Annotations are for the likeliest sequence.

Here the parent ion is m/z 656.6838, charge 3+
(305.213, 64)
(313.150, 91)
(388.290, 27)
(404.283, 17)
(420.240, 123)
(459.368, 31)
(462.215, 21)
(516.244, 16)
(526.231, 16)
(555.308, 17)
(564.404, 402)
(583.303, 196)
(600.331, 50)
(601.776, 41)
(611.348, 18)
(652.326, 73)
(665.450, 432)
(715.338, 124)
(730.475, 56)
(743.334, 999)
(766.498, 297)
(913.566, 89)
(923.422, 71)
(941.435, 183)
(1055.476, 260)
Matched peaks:
y2 +LK[TMTpro] 564.40
y3 +T 665.45
y4 +T 766.50
y5 +F 913.57
b1 +[TMTpro]-D 420.24
b2 +Y 583.30
b3 +C[Carbamidomethyl] 743.33
b5 +PT 941.44
b6 +N 1055.48
b5-H2O 923.42
a2 555.31
a3 715.34
internal-PTN 313.15
intact tag 305.21
Proposed peptide: [TMTpro]-DYC[Carbamidomethyl]PTNFTTLK[TMTpro]
Confidence: 0.99
Runners-up: none
Modifications: a TMTpro tag on the N-terminus, carbamidomethylation on C3 and a TMTpro tag on K11; Formula: C76[13C]14H140N16[15N]4O26S; Theoretical neutral mass: 1967.0319 Da; Mass error: -1.2 ppm; Share of listed intensity explained: 90%; Taxon: Homo sapiens; Residues whose order the peaks leave open: P4-T5, L10-K11

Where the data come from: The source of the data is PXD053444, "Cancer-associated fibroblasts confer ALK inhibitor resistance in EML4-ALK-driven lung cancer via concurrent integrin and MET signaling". Sampled organism(s): Homo sapiens. Sample details: run type: fraction series; extract: whole proteome (no phospho-enrichment); tmt channels: vehicle (DMSO) or ALK inhibitor (AL1), monoculture or coculture with fibroblasts, 4 replicates each; fraction: 17. Protein cleavage by trypsin. Run on Q Exactive.